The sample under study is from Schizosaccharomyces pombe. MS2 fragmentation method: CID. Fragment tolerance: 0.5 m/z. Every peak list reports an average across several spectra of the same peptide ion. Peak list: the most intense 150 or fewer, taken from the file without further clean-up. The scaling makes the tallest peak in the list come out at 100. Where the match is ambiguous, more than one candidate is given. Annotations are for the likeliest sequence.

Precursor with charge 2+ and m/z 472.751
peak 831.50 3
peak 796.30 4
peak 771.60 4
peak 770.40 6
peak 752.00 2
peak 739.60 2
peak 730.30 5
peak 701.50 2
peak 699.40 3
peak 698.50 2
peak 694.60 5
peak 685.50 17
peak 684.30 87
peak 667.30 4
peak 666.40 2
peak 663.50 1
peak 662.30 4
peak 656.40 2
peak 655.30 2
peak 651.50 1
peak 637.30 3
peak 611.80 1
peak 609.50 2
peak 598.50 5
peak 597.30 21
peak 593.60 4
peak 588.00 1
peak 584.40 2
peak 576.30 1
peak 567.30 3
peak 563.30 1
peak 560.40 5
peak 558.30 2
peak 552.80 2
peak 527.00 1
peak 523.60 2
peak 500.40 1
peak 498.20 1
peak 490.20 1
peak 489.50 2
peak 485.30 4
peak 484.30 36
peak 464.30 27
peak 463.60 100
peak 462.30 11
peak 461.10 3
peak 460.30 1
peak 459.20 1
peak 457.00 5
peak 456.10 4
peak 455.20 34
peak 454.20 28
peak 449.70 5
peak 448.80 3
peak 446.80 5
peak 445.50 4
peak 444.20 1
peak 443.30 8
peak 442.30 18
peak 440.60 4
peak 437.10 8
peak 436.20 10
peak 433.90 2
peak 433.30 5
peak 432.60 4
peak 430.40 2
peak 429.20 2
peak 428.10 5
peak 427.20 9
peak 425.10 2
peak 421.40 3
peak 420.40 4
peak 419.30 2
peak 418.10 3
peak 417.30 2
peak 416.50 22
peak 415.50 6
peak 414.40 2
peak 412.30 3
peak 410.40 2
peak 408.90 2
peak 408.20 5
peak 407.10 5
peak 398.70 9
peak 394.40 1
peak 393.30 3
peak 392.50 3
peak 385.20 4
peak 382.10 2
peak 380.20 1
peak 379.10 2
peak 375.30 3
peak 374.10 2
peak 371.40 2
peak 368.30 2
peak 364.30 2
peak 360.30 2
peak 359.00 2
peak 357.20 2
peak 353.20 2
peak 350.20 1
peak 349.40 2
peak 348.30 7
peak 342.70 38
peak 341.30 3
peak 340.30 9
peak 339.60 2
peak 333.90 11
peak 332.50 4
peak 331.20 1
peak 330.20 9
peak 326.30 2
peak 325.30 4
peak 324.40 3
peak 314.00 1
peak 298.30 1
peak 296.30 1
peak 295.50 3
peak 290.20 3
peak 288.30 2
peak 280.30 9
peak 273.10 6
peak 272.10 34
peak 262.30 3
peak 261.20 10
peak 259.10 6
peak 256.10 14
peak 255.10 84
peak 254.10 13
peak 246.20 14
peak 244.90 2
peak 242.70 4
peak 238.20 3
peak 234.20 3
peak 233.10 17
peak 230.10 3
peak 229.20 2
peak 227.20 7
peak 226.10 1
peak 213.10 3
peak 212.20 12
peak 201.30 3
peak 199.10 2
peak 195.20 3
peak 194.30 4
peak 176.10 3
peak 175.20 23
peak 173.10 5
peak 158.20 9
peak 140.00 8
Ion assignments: 158.20 -> y1-NH3 | 175.20 -> y1 | 233.10 -> a2 | 261.20 -> b2 | 290.20 -> y2 | 330.20 -> b3-H2O | 342.70 -> y6²⁺ | 348.30 -> b3 | 416.50 -> y7²⁺ | 427.20 -> y3 | 463.60 -> precursor-H2O²⁺ | 484.30 -> y4 | 485.30 -> y4+i | 597.30 -> y5 | 655.30 -> b6 | 667.30 -> y6-NH3 | 684.30 -> y6 | 770.40 -> b7 | 771.60 -> b7+i | 831.50 -> y7
Assignment: LFSLGHDR
Chance of being right: 99%
Molecular formula: C42H65N13O12; Theoretical neutral mass: 943.4876 Da; Bond coverage: 7 of 7; Protein match: General negative regulator of transcription subunit 1 (not1, P87112); Residues: 642-649; Protein's organism: Schizosaccharomyces pombe